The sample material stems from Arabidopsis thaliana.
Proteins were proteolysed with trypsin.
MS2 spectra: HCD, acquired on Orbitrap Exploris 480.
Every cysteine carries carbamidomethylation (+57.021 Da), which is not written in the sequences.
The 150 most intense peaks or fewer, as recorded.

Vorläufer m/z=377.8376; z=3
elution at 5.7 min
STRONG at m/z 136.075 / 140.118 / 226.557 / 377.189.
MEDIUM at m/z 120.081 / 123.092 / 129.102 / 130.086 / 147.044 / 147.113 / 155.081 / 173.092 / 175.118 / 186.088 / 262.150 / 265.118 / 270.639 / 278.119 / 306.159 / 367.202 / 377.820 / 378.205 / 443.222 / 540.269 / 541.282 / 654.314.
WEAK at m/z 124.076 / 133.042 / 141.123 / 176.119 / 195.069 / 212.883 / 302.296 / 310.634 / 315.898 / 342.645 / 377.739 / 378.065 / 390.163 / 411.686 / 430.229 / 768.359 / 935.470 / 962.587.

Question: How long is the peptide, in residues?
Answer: Peptide length = 9 residues.

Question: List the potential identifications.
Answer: YEANNPHMR
Certainty: secure

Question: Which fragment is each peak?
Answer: 175.118 y1 | 306.159 y2 | 443.222 y3 | 540.269 y4 | 270.639 y4(2+) | 654.314 y5 | 768.359 y6 | 411.686 y7-17(2+) | 265.118 a2 | 186.088 int(AN) | 136.075 Y immonium

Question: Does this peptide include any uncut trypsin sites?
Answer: Count: 0.

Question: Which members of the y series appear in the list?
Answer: y1, y2, y3, y4, y5 and y6.

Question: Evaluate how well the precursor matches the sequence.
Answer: That is an error of -1.5 ppm, since the calculated m/z is 377.8382.